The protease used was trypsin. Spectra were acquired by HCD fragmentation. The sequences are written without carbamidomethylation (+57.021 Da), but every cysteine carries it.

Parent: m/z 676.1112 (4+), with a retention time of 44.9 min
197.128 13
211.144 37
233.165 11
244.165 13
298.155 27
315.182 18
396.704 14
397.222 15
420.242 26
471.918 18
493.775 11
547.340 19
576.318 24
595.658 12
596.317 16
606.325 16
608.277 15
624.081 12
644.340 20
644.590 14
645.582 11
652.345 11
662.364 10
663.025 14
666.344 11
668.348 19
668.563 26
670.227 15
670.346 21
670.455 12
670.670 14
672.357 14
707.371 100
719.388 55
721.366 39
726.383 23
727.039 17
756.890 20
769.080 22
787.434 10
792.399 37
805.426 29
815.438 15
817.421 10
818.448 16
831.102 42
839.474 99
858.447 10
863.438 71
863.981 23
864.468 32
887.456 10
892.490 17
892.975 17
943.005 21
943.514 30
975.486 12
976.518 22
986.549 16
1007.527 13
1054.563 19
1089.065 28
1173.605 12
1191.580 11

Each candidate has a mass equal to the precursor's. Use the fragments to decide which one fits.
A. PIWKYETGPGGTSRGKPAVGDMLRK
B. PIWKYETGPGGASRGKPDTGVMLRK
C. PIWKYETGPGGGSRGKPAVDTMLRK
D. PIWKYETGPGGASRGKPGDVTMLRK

A, peptide PIWKYETGPGGTSRGKPAVGDMLRK. The b and y ions that match come to 21 for A, 15 for B, 15 for C and 15 for D.

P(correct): 99%
Peak labels: y4 at 547.340, y5 at 662.364, y6 at 719.388, y7 at 818.448, y9 at 986.549, y9++ at 493.775, y16++ at 815.438, y17++ at 863.981, y17+++ at 576.318, y18++ at 892.490, y19++ at 943.005, y20++ at 1007.527, y21++ at 1089.065, y21+++ at 726.383, y22+++ at 769.080, y23+++ at 831.102, b2 at 211.144, b3 at 397.222, b6 at 817.421, b8 at 975.486, b16++ at 858.447, b14-H2O++ at 756.890, b23-NH3++ at 1191.580, y19++ iso1 at 943.514